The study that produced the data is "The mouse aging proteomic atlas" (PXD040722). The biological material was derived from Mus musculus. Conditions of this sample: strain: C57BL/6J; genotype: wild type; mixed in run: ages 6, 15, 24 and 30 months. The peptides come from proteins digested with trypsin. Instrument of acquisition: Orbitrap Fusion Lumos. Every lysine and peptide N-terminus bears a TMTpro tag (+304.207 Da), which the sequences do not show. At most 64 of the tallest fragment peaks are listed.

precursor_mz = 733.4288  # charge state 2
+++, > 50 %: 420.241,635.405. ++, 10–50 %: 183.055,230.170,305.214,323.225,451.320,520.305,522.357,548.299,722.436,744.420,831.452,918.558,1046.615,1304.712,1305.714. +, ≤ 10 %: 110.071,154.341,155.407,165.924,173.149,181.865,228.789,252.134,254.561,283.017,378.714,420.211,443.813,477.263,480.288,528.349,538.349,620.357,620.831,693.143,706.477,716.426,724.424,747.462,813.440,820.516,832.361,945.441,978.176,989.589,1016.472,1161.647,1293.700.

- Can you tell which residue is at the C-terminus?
  Lysine (K)

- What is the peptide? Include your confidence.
  N[+0.9840]GAPVSPSK [high, 99%]

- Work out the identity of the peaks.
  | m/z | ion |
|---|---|
| 305.214 | intact tag |
| 420.241 | b1 |
| 451.320 | y1 |
| 477.263 | b2 |
| 520.305 | a3 |
| 538.349 | y2 |
| 548.299 | b3 |
| 635.405 | y3 |
| 716.426 | a5 |
| 722.436 | y4 |
| 724.424 | parent-H2O^2+ |
| 744.420 | b5 |
| 813.440 | b6-H2O |
| 831.452 | b6 |
| 918.558 | y6 |
| 989.589 | y7 |
| 1046.615 | y8 |

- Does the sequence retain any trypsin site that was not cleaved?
  No missed cleavages.

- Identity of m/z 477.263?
  The peak at m/z 477.263 is assigned to b2, which represents the first 2 residues (NG), charge 1+.

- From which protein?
  Myomesin-1 (Myom1, Q62234), residues 426 to 434.

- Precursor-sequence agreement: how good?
  The deviation from the calculated m/z of 733.4289 is -0.2 ppm.